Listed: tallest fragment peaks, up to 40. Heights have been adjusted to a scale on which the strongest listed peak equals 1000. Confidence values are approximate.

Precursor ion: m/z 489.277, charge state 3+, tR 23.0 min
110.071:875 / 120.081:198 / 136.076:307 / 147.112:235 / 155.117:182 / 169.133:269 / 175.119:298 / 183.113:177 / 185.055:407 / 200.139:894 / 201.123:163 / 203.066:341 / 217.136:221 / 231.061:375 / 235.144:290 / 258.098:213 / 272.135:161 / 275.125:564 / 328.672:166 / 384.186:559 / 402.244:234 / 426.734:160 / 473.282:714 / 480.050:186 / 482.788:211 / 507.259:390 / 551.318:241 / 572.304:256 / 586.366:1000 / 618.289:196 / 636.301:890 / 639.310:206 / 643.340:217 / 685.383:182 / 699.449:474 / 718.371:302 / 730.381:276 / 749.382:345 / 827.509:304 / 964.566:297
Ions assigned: 586.366 = y5, 200.139 = a2, 110.071 = immonium H, 473.282 = y4, 275.125 = int(HH), 384.186 = b6++, 699.449 = y6, 827.509 = y7, 175.119 = y1, 964.566 = y8, 551.318 = y9++, 402.244 = y3, 482.788 = y8++, 639.310 = b5, 272.135 = y2-NH3
Best candidate: NIHHHQILAINR (confidence 99%)
Formula: C64H104N24O16 | Bond coverage: 8 of 11 | From protein: S1 RNA-binding domain-containing protein 1 (SRBD1, Q8N5C6) | Organism: Homo sapiens | Stretches of unproven order: N1-H3, I10-N11

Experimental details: Organism(s): Homo sapiens. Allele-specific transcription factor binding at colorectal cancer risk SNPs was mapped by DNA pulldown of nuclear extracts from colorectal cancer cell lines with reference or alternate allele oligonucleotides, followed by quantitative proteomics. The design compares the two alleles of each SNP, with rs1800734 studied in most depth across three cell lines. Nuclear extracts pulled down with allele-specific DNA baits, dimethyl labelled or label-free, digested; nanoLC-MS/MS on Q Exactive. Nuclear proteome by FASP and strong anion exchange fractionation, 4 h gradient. Sample details: strain: SNU175. The sample was digested using trypsin. Fragmentation type: HCD.